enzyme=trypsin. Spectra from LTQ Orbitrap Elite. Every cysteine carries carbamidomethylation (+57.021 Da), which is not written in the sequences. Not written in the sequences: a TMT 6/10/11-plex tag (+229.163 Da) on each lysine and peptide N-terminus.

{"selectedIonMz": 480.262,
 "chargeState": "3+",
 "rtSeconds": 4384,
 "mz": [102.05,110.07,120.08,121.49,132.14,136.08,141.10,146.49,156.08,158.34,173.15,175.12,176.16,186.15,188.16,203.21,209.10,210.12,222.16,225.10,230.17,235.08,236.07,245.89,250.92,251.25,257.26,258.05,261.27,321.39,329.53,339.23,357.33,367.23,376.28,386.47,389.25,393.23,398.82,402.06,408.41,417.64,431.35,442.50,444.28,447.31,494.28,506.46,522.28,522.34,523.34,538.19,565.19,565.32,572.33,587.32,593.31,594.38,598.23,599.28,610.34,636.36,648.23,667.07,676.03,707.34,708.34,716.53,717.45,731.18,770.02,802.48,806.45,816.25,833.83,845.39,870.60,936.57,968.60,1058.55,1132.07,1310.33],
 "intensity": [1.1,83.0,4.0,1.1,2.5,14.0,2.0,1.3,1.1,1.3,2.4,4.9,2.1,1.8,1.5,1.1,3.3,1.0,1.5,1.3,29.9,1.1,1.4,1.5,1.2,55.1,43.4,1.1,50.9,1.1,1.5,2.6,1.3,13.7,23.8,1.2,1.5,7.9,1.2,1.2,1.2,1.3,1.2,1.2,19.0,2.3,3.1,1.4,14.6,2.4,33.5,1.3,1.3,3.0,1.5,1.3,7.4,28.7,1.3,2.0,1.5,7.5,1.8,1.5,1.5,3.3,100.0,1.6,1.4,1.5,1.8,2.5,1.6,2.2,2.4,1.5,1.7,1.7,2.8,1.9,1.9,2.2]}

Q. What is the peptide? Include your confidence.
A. YEADHAFK [0.99]

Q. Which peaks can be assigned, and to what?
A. 376.28: y(1), 523.34: y(2), 594.38: y(3), 393.23: b(1), 522.28: b(2), 593.31: b(3), 708.34: b(4), 845.39: b(5), 494.28: a(2), 565.32: a(3), 209.10: int. HA, 102.05: imm E, 110.07: imm H, 120.08: imm F, 136.08: imm Y, 230.17: tag ion

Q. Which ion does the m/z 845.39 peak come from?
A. At m/z 845.39 the ion is b(5), which denotes the first 5 residues (YEADH), charge 1+.

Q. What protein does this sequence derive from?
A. Trans-1,2-dihydrobenzene-1,2-diol dehydrogenase (MGAL_10B091397, A0A8B6GTY8), residues 293 to 300.

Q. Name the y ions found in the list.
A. y1, y2 and y3.

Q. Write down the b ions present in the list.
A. b1, b2, b3, b4 and b5.